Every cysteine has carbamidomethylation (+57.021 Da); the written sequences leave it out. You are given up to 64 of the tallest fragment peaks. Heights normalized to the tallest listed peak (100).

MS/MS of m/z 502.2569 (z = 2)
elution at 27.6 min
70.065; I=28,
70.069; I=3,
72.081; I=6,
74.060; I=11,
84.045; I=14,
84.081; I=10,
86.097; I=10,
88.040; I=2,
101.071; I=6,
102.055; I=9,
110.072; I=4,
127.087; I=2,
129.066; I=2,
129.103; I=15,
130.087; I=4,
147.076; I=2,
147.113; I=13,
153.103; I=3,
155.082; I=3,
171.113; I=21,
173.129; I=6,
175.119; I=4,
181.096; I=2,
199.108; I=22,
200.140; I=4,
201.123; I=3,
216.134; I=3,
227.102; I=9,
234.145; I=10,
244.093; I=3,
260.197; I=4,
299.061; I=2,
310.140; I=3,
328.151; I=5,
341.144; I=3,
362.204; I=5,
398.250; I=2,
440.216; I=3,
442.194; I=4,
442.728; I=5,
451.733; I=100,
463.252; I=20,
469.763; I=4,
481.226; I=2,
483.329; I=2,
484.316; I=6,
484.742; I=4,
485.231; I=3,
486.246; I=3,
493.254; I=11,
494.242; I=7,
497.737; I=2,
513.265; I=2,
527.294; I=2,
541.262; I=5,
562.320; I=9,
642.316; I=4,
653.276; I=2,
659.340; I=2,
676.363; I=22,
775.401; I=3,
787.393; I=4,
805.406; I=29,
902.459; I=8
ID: TPENVTQSK - confident, 99%
Modified residues: none | Error: +1.1 ppm | Intensity explained: 83% | Bonds covered: 8 of 8 | Species: Homo sapiens | Observed mass: 1002.499 Da
Identified fragments: 147.113: y1; 234.145: y2; 362.204: y3; 463.252: y4; 562.320: y5; 676.363: y6; 805.406: y7; 902.459: y8; 451.733: y8 2+; 199.108: b2; 328.151: b3; 442.194: b4; 541.262: b5; 642.316: b6; 129.103: y1-H2O; 130.087: y1-NH3; 216.134: y2-H2O; 659.340: y6-NH3; 787.393: y7-H2O; 442.728: y8-H2O 2+; 181.096: b2-H2O; 310.140: b3-H2O; 74.060: a1; 171.113: a2; 513.265: a5; 493.254: precursor-H2O 2+; 173.129: int(VT-CO); 201.123: int(VT); 227.102: int(PE); 244.093: int(EN); 341.144: int(PEN); 440.216: int(PENV); 70.065: immonium P; 72.081: immonium V; 84.045: immonium E-H2O; 84.081: immonium K-NH3; 101.071: immonium Q; 102.055: immonium E

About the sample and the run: Taxon: Homo sapiens. Sample conditions: material: glioblastoma cell line cells. The fragments were produced by HCD.